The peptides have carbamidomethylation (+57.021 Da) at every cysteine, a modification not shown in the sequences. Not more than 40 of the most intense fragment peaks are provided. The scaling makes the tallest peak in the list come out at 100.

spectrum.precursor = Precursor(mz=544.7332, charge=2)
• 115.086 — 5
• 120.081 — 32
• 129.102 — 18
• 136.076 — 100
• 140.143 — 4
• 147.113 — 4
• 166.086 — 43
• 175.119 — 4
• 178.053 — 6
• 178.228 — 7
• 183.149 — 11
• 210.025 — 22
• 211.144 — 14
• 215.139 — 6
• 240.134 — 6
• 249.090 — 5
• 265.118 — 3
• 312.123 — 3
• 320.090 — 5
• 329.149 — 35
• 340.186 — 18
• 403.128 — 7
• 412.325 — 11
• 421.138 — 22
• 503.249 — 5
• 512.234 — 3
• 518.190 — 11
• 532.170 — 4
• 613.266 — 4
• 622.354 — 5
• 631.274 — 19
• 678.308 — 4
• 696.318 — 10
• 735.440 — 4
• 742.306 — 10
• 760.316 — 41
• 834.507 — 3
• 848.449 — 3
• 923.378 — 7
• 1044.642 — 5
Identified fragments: [(120.081, "immonium F"), (136.076, "immonium Y"), (166.086, "y1"), (183.149, "internal PL-CO"), (211.144, "internal PL"), (249.090, "b2"), (320.090, "internal M(ox)GD"), (329.149, "y2"), (340.186, "internal PLE"), (403.128, "b4-H2O"), (421.138, "b4"), (503.249, "internal PLEY"), (518.190, "b5"), (613.266, "b6-H2O"), (631.274, "b6"), (696.318, "b7-CH4SO"), (742.306, "b7-H2O"), (760.316, "b7"), (923.378, "b8")]
Candidate sequences:
1. TM(ox)GDPLEYF | near certain, 99%
Modifications: oxidation on M2
Chemical formula: C49H69N9O17S
Explained intensity: 75%
Cleavages seen: 6 of 8
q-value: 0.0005
Precursor neutral mass: 1087.452 Da
Order not fixed by the main ion series: T1-M2, G3-D4
Likely co-fragmented peptide: LEKPFSNEGKPLVIQFTVK [z=4] - y1 147.113, y5 622.354, y6 735.440, y7 834.507, y9 1044.642

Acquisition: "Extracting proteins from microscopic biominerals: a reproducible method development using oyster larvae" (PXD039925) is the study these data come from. Species of origin: Magallana hongkongensis. Sample details: material: larval shell; time: larva. Peptides were generated by digestion with trypsin. For these measurements the instrument was Orbitrap Fusion Lumos and fragmentation was done by HCD.